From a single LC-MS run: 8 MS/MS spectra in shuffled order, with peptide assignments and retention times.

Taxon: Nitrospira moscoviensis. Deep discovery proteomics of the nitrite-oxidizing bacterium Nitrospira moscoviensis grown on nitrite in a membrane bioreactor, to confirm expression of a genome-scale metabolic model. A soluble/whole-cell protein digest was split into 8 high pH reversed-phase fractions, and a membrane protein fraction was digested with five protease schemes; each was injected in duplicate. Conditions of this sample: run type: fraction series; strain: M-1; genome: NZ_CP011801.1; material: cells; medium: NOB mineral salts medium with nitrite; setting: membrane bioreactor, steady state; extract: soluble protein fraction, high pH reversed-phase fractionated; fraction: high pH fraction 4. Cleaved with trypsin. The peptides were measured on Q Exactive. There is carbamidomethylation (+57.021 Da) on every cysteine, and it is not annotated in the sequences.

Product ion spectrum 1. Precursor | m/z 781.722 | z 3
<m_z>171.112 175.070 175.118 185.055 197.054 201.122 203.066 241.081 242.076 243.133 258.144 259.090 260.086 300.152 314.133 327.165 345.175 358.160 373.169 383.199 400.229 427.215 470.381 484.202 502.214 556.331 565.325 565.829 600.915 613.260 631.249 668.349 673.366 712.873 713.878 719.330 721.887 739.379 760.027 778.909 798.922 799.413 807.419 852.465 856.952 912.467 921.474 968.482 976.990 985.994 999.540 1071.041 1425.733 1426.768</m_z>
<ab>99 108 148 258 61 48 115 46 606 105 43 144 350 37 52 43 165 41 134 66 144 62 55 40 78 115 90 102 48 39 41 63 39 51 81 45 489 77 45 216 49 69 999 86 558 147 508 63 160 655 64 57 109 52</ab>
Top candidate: DSGLEEVGNPSELFLAERPQR
Confidence: 99%
Labelled peaks: int. GL 171.112; a2 175.070; y1 175.118; b2-H2O 185.055; b2 203.066; int. EE-H2O 241.081; b3-H2O 242.076; int. LE 243.133; int. SGL 258.144; int. EE 259.090; b3 260.086; int. GLE 300.152; int. PSE 314.133; a4 345.175; int. EEV 358.160; b4 373.169; y3-NH3 383.199; y3 400.229; int. PSEL 427.215; b5-H2O 484.202; b5 502.214; y4 556.331; y9 2+ 565.325; y9 2+ isotope 565.829; b6 631.249; y5-NH3 668.349; y11 2+ 673.366; y12 2+ 721.887; y6-NH3 739.379; y13 2+ 778.909; y14 2+ 807.419; y7-NH3 852.465; y15 2+ 856.952; y16-H2O 2+ 912.467; y16 2+ 921.474; y17-H2O 2+ 976.990; y17 2+ 985.994; y8-NH3 999.540; y19 2+ 1071.041; y12-NH3 1425.733
tR = 81.0 min

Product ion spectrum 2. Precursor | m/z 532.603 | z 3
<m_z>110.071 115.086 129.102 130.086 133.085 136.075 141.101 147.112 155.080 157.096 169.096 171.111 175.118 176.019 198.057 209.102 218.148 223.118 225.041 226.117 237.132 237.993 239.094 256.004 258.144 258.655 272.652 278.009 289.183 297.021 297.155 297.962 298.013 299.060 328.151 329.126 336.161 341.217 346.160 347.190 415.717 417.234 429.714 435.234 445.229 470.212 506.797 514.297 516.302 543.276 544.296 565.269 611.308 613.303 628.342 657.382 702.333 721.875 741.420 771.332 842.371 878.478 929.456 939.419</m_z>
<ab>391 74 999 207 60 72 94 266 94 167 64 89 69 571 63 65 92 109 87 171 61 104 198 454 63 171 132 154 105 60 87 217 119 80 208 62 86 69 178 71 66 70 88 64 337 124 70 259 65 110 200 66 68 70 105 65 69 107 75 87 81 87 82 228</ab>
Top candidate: HAHVVLPACTYAEK
Confidence: 99%
Labelled peaks: Imm-H 110.071; y1-H2O 129.102; y1-NH3 130.086; Imm-Y 136.075; y1 147.112; b2 209.102; b4 2+ 223.118; y2-H2O 258.144; b5 2+ 272.652; b3-H2O 328.151; int. PAC 329.126; b3 346.160; y3 347.190; a4 417.234; b4 445.229; y8 2+ 470.212; a5 516.302; b5 544.296; b6 657.382; y6 771.332; y7 842.371; y8 939.419
tR = 29.3 min

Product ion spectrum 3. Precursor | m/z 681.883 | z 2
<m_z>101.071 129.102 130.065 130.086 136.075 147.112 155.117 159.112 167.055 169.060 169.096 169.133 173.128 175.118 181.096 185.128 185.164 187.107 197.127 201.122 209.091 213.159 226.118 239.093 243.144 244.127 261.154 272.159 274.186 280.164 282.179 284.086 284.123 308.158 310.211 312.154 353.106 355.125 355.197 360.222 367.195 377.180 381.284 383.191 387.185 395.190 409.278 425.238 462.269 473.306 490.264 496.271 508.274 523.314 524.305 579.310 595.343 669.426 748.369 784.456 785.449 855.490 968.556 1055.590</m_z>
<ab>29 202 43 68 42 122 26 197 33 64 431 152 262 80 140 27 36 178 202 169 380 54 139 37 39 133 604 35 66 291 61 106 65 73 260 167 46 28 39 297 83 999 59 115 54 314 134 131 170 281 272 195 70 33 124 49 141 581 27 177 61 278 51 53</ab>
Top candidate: (pyro)-QPVSLADPVLVNK
Confidence: 99%
Labelled peaks: Imm-Q 101.071; y1-H2O 129.102; y1-NH3 130.086; y1 147.112; int. VS-CO 159.112; int. VS-H2O 169.096; int. PV-CO 169.133; int. SL-CO 173.128; a2 181.096; int. LA 185.128; int. VL-CO 185.164; int. VS 187.107; int. PV 197.127; int. SL 201.122; b2 209.091; int. VL 213.159; y2-H2O 243.144; y2-NH3 244.127; y2 261.154; int. SLA 272.159; a3 280.164; int. ADP 284.123; b3 308.158; int. PVL 310.211; int. DPV 312.154; y3 360.222; a4 367.195; b4-H2O 377.180; int. ADPV 383.191; int. SLAD 387.185; b4 395.190; int. PVLV 409.278; int. DPVL 425.238; y4 473.306; b5-H2O 490.264; b5 508.274; b6 579.310; y6 669.426; y7 784.456; y8 855.490
tR = 78.2 min

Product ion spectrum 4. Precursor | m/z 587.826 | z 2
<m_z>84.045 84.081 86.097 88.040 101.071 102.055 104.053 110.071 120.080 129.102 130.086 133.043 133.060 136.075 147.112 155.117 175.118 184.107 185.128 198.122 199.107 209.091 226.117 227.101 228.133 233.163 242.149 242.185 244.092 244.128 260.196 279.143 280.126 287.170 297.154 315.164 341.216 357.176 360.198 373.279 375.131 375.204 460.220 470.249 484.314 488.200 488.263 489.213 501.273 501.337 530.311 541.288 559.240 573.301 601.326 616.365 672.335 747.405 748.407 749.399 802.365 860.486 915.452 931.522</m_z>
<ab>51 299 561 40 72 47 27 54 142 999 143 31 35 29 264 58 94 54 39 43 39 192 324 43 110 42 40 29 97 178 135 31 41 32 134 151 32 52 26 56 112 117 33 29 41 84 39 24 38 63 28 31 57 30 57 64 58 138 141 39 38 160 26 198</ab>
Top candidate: DKALMDQIIK
Confidence: 99%
Labelled peaks: Imm-Q-NH3 84.045; Imm-K-NH3 84.081; Imm-L/I 86.097; a1 88.040; Imm-Q 101.071; Imm-M 104.053; y1-H2O 129.102; y1-NH3 130.086; y1 147.112; int. AL 185.128; b2-H2O 226.117; b2-NH3 227.101; int. QI 242.149; y2-H2O 242.185; int. DQ 244.092; b2 244.128; y2 260.196; a3 287.170; b3-H2O 297.154; b3 315.164; int. DQI 357.176; y3 373.279; int. MDQ 375.131; y4-NH3 484.314; y4 501.337; y9 2+ 530.311; y5 616.365; y6 747.405; b7 802.365; y7 860.486; b8 915.452; y8 931.522
tR = 44.7 min

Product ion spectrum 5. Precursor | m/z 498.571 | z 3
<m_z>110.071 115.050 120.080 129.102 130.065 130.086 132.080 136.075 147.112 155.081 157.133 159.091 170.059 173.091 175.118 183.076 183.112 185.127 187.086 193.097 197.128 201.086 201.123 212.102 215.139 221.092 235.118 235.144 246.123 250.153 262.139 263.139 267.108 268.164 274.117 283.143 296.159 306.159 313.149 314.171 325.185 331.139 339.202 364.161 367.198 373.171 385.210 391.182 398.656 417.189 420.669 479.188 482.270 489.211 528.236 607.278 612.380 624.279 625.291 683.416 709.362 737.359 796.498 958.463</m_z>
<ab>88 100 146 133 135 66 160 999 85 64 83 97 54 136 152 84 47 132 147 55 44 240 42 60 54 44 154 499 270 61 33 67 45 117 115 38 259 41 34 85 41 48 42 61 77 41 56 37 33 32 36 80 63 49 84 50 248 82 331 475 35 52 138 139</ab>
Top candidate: YVSWGYLPHEDK
Confidence: 99%
Labelled peaks: Imm-H 110.071; y1-H2O 129.102; y1-NH3 130.086; Imm-Y 136.075; y1 147.112; Imm-W 159.091; a2 235.144; y2 262.139; b2 263.139; y5 2+ 313.149; int. SWG 331.139; int. PHE 364.161; y3-H2O 373.171; y3 391.182; int. PHED 479.188; y4 528.236; y5-H2O 607.278; y5 625.291; y8 958.463
Looks chimeric with: EAIALPNIR/2 at m/z 498.79, with y1 175.118; b2 201.086; b3 314.171; y5 612.380; y6 683.416; y7 796.498
tR = 53.5 min

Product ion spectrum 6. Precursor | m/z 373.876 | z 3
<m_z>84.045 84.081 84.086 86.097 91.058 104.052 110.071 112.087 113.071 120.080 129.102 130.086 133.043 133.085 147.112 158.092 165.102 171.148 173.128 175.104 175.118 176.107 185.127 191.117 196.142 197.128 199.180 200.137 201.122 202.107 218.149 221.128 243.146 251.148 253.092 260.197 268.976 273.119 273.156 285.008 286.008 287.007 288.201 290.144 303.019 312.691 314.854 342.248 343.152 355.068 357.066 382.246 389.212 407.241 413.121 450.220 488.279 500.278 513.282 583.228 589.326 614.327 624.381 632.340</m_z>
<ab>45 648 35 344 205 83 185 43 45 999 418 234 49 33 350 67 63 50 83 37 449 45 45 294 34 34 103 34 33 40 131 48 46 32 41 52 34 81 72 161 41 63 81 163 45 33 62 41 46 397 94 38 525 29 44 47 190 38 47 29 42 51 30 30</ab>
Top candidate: KLGMTTVVDR
Confidence: 99%
Labelled peaks: Imm-K-NH3 84.081; Imm-L/I 86.097; Imm-M 104.052; Imm-R-NH3 112.087; y1-NH3 158.092; y1 175.118; y2-NH3 273.119; y2 290.144; y3 389.212; y4 488.279; b5-H2O 513.282; y5 589.326; b6-H2O 614.327; b6 632.340
tR = 27.7 min

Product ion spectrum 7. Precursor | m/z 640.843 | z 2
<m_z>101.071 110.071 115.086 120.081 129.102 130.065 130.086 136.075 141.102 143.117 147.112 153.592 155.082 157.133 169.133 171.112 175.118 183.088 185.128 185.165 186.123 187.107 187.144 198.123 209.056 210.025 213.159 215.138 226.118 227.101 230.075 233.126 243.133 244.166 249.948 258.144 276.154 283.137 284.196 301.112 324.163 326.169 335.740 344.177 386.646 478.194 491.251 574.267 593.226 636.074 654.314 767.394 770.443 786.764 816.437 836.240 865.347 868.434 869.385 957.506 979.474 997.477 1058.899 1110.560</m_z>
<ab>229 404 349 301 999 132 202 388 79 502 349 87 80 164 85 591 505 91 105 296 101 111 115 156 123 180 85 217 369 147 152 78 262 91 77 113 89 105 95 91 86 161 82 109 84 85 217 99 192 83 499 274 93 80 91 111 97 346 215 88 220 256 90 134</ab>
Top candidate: AVLETLYSTGAR
Confidence: 99%
Labelled peaks: Imm-Y 136.075; a2 143.117; b2 171.112; y1 175.118; b3 284.196; int. LET-H2O 326.169; int. LET 344.177; y5 491.251; y6 654.314; y7 767.394; y8 868.434; y9-H2O 979.474; y9 997.477; y10 1110.560
tR = 52.3 min

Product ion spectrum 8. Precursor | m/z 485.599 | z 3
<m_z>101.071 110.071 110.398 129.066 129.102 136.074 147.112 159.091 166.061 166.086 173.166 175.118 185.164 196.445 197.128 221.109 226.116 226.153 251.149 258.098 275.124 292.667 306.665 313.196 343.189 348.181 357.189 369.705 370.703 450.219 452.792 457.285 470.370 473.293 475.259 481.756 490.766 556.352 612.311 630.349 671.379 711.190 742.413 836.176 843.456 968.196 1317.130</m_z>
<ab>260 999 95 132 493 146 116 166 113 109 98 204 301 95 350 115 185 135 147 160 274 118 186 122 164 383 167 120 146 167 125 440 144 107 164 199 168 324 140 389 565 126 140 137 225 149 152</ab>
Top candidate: (pyro)-QIIHHTADVGRPK
Confidence: 99%
Labelled peaks: Imm-Q 101.071; Imm-H 110.071; y1-H2O 129.102; y1 147.112; a2 197.128; y2-H2O 226.153; int. IH 251.149; int. HH 275.124; b5 2+ 306.665; int. VGR 313.196; b6-H2O 2+ 348.181; b6 2+ 357.189; b8 2+ 450.219; y4 457.285; b4 475.259; y9-H2O 2+ 481.756; y9 2+ 490.766; y5 556.352; b5 612.311; y6 671.379; y7 742.413; y8 843.456
tR = 21.6 min